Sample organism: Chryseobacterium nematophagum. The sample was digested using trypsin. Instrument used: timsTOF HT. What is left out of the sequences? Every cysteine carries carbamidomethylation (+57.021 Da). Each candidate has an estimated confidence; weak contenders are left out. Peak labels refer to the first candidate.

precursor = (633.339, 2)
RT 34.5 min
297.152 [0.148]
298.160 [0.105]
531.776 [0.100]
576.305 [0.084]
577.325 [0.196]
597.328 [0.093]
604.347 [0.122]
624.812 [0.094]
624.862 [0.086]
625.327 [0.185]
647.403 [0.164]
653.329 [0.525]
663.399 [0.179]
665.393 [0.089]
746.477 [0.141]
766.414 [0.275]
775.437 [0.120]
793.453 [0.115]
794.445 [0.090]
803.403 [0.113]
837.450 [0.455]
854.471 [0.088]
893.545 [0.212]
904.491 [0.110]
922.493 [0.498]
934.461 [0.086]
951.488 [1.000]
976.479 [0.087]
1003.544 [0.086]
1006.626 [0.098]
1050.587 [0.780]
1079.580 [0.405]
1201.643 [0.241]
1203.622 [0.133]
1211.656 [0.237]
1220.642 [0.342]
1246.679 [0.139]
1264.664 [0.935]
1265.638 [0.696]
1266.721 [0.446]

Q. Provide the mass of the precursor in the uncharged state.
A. 1264.663 Da, which is the difference m/z − 1.00728 multiplied by 2.

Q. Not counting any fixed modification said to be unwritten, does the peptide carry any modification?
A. None.

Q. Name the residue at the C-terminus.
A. Arginine (R).

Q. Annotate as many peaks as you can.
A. b2-NH3+ at 298.16; y9-NH3++ at 531.78; y5+ at 653.33; y6+ at 766.41; y7+ at 837.45; y8-NH3+ at 934.46; y8+ at 951.49; y9+ at 1079.58

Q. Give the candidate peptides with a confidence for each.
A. WKNALSLYDR [99%]